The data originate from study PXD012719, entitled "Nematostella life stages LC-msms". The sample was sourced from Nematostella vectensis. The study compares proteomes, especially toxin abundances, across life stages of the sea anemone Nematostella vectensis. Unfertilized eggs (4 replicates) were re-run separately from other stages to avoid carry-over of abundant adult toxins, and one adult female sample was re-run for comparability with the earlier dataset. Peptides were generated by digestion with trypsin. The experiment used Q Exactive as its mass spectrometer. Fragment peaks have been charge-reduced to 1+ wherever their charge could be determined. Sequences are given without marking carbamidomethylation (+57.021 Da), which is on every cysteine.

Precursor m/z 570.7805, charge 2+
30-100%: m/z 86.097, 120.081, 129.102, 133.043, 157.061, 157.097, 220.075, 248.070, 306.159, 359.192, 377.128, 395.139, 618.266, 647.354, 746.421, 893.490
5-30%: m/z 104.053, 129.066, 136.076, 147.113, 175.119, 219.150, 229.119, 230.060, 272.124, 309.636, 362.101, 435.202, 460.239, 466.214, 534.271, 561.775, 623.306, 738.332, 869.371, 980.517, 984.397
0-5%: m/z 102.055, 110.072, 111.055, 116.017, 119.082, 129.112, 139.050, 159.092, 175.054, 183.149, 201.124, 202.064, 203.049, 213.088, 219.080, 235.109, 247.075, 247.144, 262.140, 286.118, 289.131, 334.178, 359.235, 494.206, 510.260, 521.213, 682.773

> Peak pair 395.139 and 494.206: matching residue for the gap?
Between the peaks lies a gap of 99.067, matching valine (V), for which the residue mass is 99.068.

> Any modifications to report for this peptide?
No modification to report.

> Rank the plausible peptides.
{"CSFVLVEMR": 0.99}

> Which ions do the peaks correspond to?
647.35 = y5; 86.10 = immonium L/I; 893.49 = y7; 120.08 = immonium F; 746.42 = y6; 395.14 = b3; 248.07 = b2; 133.04 = a1; 306.16 = y2; 377.13 = b3-H2O; 220.08 = a2; 534.27 = y4; 980.52 = y8; 104.05 = immonium M; 230.06 = b2-H2O; 175.12 = y1; 229.12 = int(VE); 435.20 = y3; 219.15 = int(FV-CO); 466.21 = a4; 561.78 = p-H2O^2+; 201.12 = int(VE-CO); 102.06 = immonium E; 129.11 = immonium R; 235.11 = int(SF); 494.21 = b4; 247.14 = int(FV); 334.18 = int(SFV); 289.13 = y2-NH3

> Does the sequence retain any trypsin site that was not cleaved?
The peptide contains none.

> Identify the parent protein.
Peptidoglycan binding-like domain-containing protein (NEMVEDRAFT_v1g214361, A7SM14), residues 70 to 78.

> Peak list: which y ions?
y1, y2, y3, y4, y5, y6, y7 and y8.

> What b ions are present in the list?
b2, b3 and b4.